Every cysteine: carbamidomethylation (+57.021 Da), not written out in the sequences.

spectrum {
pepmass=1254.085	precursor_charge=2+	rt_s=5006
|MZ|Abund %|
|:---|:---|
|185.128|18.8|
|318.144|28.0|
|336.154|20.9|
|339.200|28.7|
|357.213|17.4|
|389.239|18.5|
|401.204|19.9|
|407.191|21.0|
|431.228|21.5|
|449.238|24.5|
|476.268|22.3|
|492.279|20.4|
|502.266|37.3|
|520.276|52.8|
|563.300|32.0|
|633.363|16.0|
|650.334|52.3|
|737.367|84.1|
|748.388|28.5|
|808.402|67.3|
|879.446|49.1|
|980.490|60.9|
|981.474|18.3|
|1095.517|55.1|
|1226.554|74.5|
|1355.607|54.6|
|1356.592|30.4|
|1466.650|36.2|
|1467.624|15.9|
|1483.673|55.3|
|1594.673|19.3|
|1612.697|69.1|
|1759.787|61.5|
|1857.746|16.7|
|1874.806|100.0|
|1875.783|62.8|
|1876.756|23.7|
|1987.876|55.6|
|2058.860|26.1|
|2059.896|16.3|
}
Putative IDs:
1. LAYVALDFEQEMDTAASSSSLEK picked at isotope +2 (probable)
PTMs: none
Theoretical neutral mass: 2504.1629 Da
Bond coverage: 17 of 22
Neutral mass: 2506.155 Da (M+2 peak)
Order not shown by the fragments: L1-A2, Y3-A5, L21-K23
Peak assignments: 1874.806 [y(17)] | 737.367 [y(7)] | 1226.554 [y(12)] | 1612.697 [y(15)] | 808.402 [y(8)] | 1759.787 [y(16)] | 980.490 [y(10)] | 1987.876 [y(18)] | 1483.673 [y(14)] | 1095.517 [y(11)] | 1355.607 [y(13)] | 650.334 [y(6)] | 879.446 [y(9)] | 563.300 [y(5)] | 476.268 [y(4)] | 1594.673 [y(15)-H2O] | 185.128 [b(2)] | 389.239 [y(3)]

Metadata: The proteins were cleaved with trypsin. Instrument used: Q Exactive HF-X. Fragmentation used: HCD.